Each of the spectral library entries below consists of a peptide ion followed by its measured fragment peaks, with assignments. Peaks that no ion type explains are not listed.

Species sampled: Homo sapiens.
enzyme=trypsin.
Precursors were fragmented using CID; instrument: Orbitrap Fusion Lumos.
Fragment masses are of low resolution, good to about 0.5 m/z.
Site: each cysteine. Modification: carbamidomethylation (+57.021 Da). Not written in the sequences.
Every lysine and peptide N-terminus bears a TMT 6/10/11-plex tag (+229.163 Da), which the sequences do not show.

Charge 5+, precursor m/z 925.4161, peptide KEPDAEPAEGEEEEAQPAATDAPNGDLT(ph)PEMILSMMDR
552.39 8 y4
564.89 15 b6^2
611.98 12 y10^2
639.23 12 y5
640.25 6 y5+i
649.10 11 b8^2
653.30 5 y11-H3PO4^2
713.54 12 b9^2
734.27 5 y6-H2O
752.23 12 y6
753.13 5 y6+i
806.38 23 b11^2
865.29 6 y7
871.21 22 b12^2
935.59 11 b13^2
1000.19 9 b14^2
1035.33 11 b15^2
1099.94 100 b16^2
1222.57 5 y10
1362.53 9 b22^2
Estimated probability: 95%

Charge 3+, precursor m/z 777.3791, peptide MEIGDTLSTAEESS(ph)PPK
285.82 82 y3^2
376.33 16 y1
473.35 29 y2
495.41 10 b7^2
541.82 6 y7^2
570.37 100 y3
571.44 41 y3+i
580.19 12 b9-H2O^2
603.11 10 b3
615.93 88 b10-H2O^2
624.71 14 b10^2
639.44 6 y4-H3PO4
671.40 23 y10^2
680.51 13 b11-H2O^2
689.58 60 b11^2
737.24 13 y4
753.87 83 b12^2
797.46 13 b13^2
876.27 9 b6
877.46 5 b6+i
953.38 7 y6
989.39 36 b7
990.35 21 b7+i
1076.49 15 b8
1077.57 5 b8+i
1082.37 6 y7
1177.48 16 b9
1178.54 8 b9+i
1248.54 19 b10
1249.46 11 b10+i
1377.60 10 b11
1378.60 6 b11+i
1506.63 5 b12
1662.80 33 b14-H3PO4
1663.78 27 b14-H3PO4+i
1760.66 10 b14
1761.62 7 b14+i
Estimated probability: 98%